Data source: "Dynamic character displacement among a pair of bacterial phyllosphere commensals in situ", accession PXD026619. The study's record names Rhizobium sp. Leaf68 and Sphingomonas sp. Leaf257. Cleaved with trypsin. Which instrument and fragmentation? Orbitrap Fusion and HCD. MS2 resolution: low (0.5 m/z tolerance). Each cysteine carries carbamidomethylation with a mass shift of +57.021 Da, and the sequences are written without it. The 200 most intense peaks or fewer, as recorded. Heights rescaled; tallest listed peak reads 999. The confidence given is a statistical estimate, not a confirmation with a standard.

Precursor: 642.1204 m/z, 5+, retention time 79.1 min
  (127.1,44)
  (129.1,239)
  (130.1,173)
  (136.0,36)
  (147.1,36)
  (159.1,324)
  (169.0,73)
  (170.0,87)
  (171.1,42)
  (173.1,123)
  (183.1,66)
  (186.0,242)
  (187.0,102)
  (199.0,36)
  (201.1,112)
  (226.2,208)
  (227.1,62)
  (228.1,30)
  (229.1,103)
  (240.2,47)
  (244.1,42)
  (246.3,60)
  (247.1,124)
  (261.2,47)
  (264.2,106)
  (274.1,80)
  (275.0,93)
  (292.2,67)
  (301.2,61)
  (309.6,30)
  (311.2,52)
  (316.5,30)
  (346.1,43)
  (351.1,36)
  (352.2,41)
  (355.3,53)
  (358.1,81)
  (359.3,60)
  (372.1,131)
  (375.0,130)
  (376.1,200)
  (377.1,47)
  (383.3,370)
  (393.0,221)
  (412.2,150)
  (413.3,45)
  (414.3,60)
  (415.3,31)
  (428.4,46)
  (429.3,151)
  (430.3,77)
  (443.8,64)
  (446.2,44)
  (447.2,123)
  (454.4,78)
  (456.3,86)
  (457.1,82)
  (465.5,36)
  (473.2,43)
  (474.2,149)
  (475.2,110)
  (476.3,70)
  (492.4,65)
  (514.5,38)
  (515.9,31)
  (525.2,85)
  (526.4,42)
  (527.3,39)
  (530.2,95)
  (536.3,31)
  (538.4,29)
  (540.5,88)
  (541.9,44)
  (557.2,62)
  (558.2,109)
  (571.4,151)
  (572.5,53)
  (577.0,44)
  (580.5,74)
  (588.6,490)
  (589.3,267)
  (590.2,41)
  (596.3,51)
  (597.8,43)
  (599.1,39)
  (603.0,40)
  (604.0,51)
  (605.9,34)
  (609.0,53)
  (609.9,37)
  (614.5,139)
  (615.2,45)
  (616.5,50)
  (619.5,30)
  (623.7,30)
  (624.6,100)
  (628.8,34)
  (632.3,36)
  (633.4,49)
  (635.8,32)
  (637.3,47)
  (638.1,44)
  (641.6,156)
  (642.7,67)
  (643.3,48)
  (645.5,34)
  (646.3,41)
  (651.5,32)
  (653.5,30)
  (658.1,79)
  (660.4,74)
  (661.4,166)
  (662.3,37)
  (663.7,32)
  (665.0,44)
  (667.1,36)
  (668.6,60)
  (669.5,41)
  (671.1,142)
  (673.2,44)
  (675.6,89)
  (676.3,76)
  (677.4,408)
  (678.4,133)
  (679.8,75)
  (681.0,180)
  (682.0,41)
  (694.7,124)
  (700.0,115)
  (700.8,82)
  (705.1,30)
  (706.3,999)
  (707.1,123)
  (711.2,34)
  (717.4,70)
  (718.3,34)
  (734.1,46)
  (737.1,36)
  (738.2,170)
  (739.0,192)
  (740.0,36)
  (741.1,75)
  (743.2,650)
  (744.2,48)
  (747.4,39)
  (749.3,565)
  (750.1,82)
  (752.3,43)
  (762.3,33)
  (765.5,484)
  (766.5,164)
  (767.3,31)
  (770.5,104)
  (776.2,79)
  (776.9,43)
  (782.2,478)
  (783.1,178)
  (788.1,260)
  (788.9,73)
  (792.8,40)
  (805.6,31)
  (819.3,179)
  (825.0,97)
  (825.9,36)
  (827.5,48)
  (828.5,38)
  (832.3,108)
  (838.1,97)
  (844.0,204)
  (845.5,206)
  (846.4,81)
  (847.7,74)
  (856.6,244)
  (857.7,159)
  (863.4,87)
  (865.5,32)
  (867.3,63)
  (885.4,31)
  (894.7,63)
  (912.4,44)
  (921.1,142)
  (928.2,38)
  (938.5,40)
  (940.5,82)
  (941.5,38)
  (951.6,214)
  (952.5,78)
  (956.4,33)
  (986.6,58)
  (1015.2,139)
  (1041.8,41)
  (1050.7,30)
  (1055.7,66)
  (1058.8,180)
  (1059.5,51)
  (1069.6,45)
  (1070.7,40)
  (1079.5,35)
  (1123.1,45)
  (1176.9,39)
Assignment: QYTVWGQVESGMEHVDALPKGEPPRNPGK (0.99)
Calculated mass: 3205.5615 Da
Precursor mass error: +1.3 ppm
Intensity explained: 38%
Bonds covered: 18 of 28
Observed mass: 3205.566 Da
Ion assignments:
- y1, 147.1
- y3, 301.2
- y5, 571.4
- y7, 765.5
- y7++, 383.3
- y9, 951.6
- y10, 1079.5
- y10++, 540.5
- y13++, 681.0
- y15++, 788.1
- y16++, 856.6
- y17++, 921.1
- y19++, 1015.2
- y19+++, 677.4
- y20++, 1058.8
- y20+++, 706.3
- y21+++, 749.3
- y22+++, 782.2
- y23+++, 825.0
- y24+++, 844.0
- b2, 292.2
- b4, 492.4
- b7, 863.4
- y1-H2O, 129.1
- b3-NH3, 376.1
- b4-H2O, 474.2
- b5-NH3, 661.4
- b7-H2O, 845.5
- a2, 264.2
- imm Y, 136.0
- imm W, 159.1
- b3-NH3 M+1, 377.1
- y5 M+1, 572.5
- b5-NH3 M+1, 662.3
- y7 M+1, 766.5
- b7-H2O M+1, 846.4
- y9 M+1, 952.5